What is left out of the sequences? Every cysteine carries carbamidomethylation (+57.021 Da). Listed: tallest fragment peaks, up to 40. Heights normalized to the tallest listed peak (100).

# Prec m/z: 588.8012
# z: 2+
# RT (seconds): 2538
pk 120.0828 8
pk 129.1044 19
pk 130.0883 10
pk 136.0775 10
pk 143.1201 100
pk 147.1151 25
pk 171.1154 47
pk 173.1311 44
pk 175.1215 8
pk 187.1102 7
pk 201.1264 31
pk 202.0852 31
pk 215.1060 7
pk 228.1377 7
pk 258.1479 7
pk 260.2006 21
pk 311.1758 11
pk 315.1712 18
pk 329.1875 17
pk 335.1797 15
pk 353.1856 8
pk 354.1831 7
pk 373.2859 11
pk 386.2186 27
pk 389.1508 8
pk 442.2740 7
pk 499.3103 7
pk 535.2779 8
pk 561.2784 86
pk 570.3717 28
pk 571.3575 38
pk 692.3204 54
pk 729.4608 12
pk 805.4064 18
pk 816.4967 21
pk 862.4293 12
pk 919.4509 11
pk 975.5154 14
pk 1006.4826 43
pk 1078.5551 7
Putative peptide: AVSNIMPEGMK
Match confidence: firm
Mods: none | Calculated monoisotopic mass: 1175.5679 Da | Error: +17.0 ppm | Explained intensity: 58% | Bonds covered: 7 of 10 | Protein: asparagine synthase (glutamine-hydrolyzing) (asnB, A0A1D2LRT6) | Protein positions: 397-407 | Taxon: Brochothrix thermosphacta
Peak identities:
| m/z | ion |
|---|---|
| 143.1201 | a2 |
| 561.2784 | y5 |
| 692.3204 | y6 |
| 171.1154 | b2 |
| 1006.4826 | y9 |
| 202.0852 | internal SN |
| 147.1151 | y1 |
| 129.1044 | y1-H2O |
| 315.1712 | internal SNI |
| 805.4064 | y7 |
| 335.1797 | y3 |
| 919.4509 | y8 |
| 130.0883 | y1-NH3 |
| 228.1377 | internal NI |
| 258.1479 | b3 |
| 187.1102 | internal VS |
| 354.1831 | b4-H2O |
Another precursor seems to contribute: VDM[Oxidation]SGEGIILK [z=2] - b2 215.1060, y2 260.2006, y3 373.2859, y7 729.4608, y8 816.4967, y10 1078.5551

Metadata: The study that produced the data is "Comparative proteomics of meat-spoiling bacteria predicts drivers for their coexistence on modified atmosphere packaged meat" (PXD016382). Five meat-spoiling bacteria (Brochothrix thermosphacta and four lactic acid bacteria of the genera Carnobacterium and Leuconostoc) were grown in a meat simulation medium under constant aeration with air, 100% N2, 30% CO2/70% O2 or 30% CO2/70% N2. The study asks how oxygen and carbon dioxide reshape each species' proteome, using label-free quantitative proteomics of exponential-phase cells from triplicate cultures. The sample: material: bacterial cells; medium: meat simulation medium; time: exponential growth phase. Proteolysis was carried out with trypsin. For these measurements the instrument was Q Exactive HF-X and fragmentation was done by HCD.